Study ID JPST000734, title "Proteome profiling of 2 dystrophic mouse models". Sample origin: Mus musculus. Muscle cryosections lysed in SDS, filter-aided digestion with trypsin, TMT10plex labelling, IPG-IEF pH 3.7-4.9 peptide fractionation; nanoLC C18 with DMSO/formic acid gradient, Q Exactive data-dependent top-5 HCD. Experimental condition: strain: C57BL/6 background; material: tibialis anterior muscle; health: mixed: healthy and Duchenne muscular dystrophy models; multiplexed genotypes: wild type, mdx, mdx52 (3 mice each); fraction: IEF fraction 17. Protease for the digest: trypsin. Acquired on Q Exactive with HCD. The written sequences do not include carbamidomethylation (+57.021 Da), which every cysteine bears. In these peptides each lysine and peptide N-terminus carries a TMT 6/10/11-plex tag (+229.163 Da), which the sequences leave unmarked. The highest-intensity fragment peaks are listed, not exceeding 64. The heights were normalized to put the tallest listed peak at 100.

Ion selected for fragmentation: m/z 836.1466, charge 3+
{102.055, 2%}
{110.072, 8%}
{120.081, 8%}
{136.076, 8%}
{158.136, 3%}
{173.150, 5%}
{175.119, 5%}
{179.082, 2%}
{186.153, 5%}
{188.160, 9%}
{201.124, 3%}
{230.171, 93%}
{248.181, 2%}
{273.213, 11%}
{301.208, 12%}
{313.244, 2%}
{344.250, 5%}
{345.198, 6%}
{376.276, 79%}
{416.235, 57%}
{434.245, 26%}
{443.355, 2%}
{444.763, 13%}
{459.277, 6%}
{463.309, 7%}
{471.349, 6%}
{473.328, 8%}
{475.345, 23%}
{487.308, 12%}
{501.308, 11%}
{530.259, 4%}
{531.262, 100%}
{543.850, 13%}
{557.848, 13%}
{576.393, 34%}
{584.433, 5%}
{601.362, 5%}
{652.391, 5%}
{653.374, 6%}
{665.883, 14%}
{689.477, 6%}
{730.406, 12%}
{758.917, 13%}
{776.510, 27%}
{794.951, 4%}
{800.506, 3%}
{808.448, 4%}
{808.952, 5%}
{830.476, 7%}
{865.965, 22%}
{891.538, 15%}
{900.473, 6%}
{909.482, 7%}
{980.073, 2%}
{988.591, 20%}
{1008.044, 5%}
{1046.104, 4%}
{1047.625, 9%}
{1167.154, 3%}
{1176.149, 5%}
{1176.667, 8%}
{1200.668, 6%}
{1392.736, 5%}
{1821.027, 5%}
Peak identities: 376.28 (y1+), 475.35 (y2+), 576.39 (y3+), 689.48 (y4+), 776.51 (y5+), 891.54 (y6+), 1047.63 (y8+), 1176.67 (y9+), 1392.74 (y11+), 988.59 (y14++), 1046.10 (y15++), 301.21 (b1+), 416.24 (b2+), 531.26 (b3+), 444.76 (b4++), 501.31 (b5++), 557.85 (b6++), 601.36 (b7++), 665.88 (b8++), 730.41 (b9++), 758.92 (b10++), 808.45 (b11++), 865.97 (b12++), 909.48 (b13++), 980.07 (y14-NH3++), 900.47 (b13-H2O++), 273.21 (a1+), 830.48 (parent-NH3+++), 201.12 (internal IS), 443.36 (internal KL-CO), 471.35 (internal KL), 584.43 (internal KLI), 102.06 (immonium E), 230.17 (tag ion), 808.95 (b11++ iso1)
Peptide candidates:
1. ADDKLISEEGVDSLTVK [99%]
Mods: only the fixed ones
Chemical formula: C101[13C]12H191N22[15N]3O37
Theoretical neutral mass: 2505.4146 Da
Precursor error: +1.3 ppm
Explained intensity: 78%
Backbone bonds with an ion: 16 of 16
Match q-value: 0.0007
Species: Mus musculus
Observed mass: 2505.418 Da
Order not fixed by the main ion series: none